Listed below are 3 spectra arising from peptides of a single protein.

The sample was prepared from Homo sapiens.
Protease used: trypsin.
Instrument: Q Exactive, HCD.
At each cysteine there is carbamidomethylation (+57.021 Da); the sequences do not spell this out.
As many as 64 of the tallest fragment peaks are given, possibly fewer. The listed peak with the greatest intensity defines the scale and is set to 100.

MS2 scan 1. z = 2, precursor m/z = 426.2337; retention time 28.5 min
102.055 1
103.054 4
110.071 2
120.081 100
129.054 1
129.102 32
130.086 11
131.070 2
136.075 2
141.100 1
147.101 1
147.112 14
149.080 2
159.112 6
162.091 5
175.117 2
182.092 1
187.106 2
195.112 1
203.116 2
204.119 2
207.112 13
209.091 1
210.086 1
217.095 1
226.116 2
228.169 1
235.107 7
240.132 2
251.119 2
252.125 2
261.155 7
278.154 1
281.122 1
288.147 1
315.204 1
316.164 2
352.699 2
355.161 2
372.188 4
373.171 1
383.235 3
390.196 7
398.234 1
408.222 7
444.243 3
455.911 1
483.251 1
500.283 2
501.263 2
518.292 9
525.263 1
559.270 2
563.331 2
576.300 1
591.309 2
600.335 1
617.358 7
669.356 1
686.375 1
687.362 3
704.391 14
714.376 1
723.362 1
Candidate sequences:
1. FSVKENK: 99%
Ion assignments: y1 = 147.112, y2 = 261.155, y3 = 390.196, y4 = 518.292, y5 = 617.358, y6 = 704.391, y6(2+) = 352.699, b2 = 235.107, b5 = 591.309, y1-H2O = 129.102, y1-NH3 = 130.086, y3-H2O = 372.188, y3-NH3 = 373.171, y4-H2O = 500.283, y4-NH3 = 501.263, y5-NH3 = 600.335, y6-H2O = 686.375, y6-NH3 = 687.362, b2-H2O = 217.095, b3-H2O = 316.164, a2 = 207.112, int. SV-CO = 159.112, int. SV = 187.106, int. VK = 228.169, int. SVK = 315.204, int. SVKE = 444.243, imm E = 102.055, imm F = 120.081

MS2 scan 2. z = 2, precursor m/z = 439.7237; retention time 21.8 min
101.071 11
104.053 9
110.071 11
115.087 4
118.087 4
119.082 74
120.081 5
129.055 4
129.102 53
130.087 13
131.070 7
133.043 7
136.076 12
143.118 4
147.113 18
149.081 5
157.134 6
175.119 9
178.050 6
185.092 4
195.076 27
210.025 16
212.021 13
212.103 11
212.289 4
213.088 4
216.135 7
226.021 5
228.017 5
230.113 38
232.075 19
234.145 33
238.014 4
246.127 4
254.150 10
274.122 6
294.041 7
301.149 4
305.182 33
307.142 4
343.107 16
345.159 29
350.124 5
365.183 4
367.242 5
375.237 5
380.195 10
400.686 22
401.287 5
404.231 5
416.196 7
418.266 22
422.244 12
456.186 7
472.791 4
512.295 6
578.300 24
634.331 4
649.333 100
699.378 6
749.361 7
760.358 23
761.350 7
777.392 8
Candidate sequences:
1. TQACLASK: 99%
Ion assignments: y1 = 147.113, y2 = 234.145, y3 = 305.182, y4 = 418.266, y5 = 578.300, y6 = 649.333, y7 = 777.392, b2 = 230.113, b3 = 301.149, y1-H2O = 129.102, y1-NH3 = 130.087, y2-H2O = 216.135, y7-NH3 = 760.358, y7-H2O(2+) = 380.195, b2-H2O = 212.103, b2-NH3 = 213.088, int. AC = 232.075, int. CL-CO = 246.127, int. CL = 274.122, int. ACL = 345.159, int. ACLA = 416.196, imm Q = 101.071, imm C(cam) = 133.043

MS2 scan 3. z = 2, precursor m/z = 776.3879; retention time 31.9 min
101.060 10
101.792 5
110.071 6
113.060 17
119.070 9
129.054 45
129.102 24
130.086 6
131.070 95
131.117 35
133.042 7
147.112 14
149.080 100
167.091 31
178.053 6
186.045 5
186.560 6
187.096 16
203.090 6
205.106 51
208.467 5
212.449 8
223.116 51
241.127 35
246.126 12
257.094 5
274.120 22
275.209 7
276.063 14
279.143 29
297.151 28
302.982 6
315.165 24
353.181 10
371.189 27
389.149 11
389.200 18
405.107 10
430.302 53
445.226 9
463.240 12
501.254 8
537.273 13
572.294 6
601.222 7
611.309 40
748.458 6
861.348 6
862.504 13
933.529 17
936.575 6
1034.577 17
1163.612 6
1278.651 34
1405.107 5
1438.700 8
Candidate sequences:
1. ICDETANATSTLKK: 99%
Ion assignments: y1 = 147.112, y2 = 275.209, y7 = 748.458, y8 = 862.504, y9 = 933.529, y10 = 1034.577, y11 = 1163.612, y12 = 1278.651, y13 = 1438.700, b2 = 274.120, b3 = 389.149, y1-H2O = 129.102, y1-NH3 = 130.086, b5-H2O = 601.222, a2 = 246.126, imm C(cam) = 133.042

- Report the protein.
  Transcription termination factor 1 (TTF1, Q15361).

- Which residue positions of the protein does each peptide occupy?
  ICDETANATSTLKK (72-85), TQACLASK (442-449), FSVKENK (539-545).

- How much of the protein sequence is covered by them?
  29 of its 905 residues (3%).